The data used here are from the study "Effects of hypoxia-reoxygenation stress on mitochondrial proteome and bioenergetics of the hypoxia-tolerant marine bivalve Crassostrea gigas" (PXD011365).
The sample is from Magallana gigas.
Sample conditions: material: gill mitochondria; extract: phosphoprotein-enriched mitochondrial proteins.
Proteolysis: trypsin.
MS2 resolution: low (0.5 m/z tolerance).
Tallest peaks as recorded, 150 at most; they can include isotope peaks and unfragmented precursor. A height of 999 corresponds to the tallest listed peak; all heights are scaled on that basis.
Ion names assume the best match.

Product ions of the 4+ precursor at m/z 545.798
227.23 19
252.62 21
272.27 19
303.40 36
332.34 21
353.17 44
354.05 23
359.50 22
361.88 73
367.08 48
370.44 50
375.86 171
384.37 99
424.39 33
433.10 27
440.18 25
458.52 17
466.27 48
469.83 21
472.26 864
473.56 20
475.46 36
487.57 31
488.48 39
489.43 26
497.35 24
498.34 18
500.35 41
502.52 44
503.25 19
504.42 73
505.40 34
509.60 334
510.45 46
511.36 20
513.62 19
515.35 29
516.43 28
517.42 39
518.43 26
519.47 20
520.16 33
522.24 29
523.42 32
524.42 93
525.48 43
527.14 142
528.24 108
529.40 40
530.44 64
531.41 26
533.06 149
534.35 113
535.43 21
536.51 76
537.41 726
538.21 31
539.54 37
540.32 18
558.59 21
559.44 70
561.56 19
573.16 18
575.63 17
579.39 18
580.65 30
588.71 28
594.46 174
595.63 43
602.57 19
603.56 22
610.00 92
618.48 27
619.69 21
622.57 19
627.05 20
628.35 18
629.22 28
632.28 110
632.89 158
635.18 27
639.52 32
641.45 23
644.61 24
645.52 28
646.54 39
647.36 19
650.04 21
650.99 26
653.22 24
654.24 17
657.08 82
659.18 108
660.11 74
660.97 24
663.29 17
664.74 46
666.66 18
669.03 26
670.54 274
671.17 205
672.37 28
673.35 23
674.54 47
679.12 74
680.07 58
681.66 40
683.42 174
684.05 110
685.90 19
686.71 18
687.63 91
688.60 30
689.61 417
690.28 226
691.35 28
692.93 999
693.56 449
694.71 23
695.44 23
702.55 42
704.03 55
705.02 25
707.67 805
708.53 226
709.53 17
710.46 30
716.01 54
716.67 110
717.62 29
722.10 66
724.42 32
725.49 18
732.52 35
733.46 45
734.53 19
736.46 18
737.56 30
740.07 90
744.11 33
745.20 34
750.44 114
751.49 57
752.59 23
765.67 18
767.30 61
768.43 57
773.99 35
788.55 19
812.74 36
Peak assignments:
- 594.46: y10 2+
- 659.18: y11 2+
- 707.67: y12 2+
- 472.26: y12 3+
- 509.60: y13 3+
- 670.54: y17 3+
- 689.61: y18 3+
- 384.37: b7 2+
- 533.06: b10 2+
- 750.44: b7-NH3
- 751.49: b7-NH3 iso1
Match: NGNDRPLPEAIKEELPLFK
Conf.: near certain, 98%
Modifications: none; Formula: C98H158N26O30; Intensity explained: 29%; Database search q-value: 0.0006; Stretches of unproven order: N3-P6, I11-K19